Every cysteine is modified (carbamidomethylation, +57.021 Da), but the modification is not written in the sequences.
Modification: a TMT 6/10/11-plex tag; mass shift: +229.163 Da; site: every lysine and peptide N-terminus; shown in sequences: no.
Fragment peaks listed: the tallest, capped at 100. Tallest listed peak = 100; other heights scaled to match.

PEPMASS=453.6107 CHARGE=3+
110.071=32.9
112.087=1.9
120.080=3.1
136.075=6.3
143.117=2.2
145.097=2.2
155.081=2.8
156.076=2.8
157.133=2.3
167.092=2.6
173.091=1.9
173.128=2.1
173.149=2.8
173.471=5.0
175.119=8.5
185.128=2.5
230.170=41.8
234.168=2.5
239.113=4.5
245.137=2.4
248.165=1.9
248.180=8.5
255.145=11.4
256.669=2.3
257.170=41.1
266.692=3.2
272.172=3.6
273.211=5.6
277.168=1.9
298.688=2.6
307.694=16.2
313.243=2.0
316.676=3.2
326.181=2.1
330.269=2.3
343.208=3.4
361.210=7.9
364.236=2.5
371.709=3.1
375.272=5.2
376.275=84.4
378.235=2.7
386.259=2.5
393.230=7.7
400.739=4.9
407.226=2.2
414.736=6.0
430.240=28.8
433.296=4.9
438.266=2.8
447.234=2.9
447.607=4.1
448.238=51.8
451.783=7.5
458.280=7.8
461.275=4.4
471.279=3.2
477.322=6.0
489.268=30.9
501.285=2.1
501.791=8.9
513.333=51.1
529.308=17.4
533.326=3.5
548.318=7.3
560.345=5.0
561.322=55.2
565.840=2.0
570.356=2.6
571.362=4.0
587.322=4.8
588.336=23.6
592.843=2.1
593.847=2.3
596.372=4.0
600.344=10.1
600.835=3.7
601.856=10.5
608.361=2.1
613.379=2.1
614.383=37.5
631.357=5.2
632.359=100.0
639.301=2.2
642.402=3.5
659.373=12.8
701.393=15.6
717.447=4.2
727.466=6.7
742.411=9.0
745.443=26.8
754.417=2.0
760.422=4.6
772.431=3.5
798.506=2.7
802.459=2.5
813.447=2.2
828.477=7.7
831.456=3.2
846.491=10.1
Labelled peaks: 376.275 y1; 513.333 y2; 257.170 y2^2; 614.383 y3; 307.694 y3^2; 727.466 y4; 364.236 y4^2; 798.506 y5; 448.238 b1; 561.322 b2; 632.359 b3; 745.443 b4; 846.491 b5; 596.372 y3-18; 298.688 y3-18^2; 828.477 b5-18; 533.326 a2; 717.447 a4; 447.607 p-18^3; 157.133 int LA-28; 185.128 int LA; 239.113 int TH; 110.071 immonium H; 230.170 whole tag
Suggested sequence: W[Dioxidation]LAITHK
Certainty: strong
Modifications: dioxidation on W1
Molecular formula: C58[13C]8H105N13[15N]2O15
Calculated monoisotopic mass: 1357.8124 Da
Share of listed intensity explained: 59%
Backbone bonds with an ion: 6 of 6
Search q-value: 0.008
Protein's organism: Chaetomium thermophilum
Measured neutral mass: 1357.810 Da
Residues the ladder does not order: none

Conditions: The sample was taken from Thermochaetoides thermophila. Sample details: strain: CGMCC 3.17990; material: mycelium; medium: CCM medium; time: 3 days growth; temperature: 30, 50 and 55 °C mixed in one TMT set; fraction: 7. The sample was digested using trypsin. Note that the data were acquired on Q Exactive Plus with HCD fragmentation.